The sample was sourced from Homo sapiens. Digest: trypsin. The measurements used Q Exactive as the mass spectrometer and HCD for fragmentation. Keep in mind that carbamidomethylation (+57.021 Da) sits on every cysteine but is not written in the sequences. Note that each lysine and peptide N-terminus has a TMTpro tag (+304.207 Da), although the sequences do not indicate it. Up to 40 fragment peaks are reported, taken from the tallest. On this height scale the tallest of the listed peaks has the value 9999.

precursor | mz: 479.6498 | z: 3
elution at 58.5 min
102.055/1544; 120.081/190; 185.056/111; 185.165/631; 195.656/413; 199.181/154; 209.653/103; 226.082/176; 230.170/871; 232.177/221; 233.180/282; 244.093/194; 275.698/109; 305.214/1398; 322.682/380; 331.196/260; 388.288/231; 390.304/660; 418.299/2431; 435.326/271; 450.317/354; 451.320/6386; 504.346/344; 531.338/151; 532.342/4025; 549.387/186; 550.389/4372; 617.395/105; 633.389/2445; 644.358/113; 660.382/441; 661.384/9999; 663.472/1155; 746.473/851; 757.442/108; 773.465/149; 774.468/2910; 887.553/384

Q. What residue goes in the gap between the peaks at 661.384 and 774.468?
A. Here the gap is 113.084, a match for leucine or isoleucine (L/I) with its residue mass of 113.084.

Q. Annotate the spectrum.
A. 451.32 -> y1 +K; 550.39 -> y2 +V; 275.70 -> y2++; 663.47 -> y3 +L; 418.30 -> b1 +L; 532.34 -> b2 +N; 661.38 -> b3 +E; 774.47 -> b4 +L; 887.55 -> b5 +L; 644.36 -> b3-NH3; 757.44 -> b4-NH3; 390.30 -> a1; 504.35 -> a2; 633.39 -> a3; 746.47 -> a4; 226.08 -> internal NE-H2O; 244.09 -> internal NE; 102.06 -> immonium E; 305.21 -> whole tag

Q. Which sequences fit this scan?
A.
1) LNELLVK (very strong)

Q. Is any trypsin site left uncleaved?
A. None.

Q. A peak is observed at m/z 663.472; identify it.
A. The m/z 663.472 peak is y3, meaning the last 3 residues (LVK), charge 1+.

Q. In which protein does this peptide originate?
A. Heat shock protein 75 kDa, mitochondrial (TRAP1, Q12931), residues 693 to 699.

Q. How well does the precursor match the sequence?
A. The computed m/z is 479.6493; the error is therefore +1.1 ppm.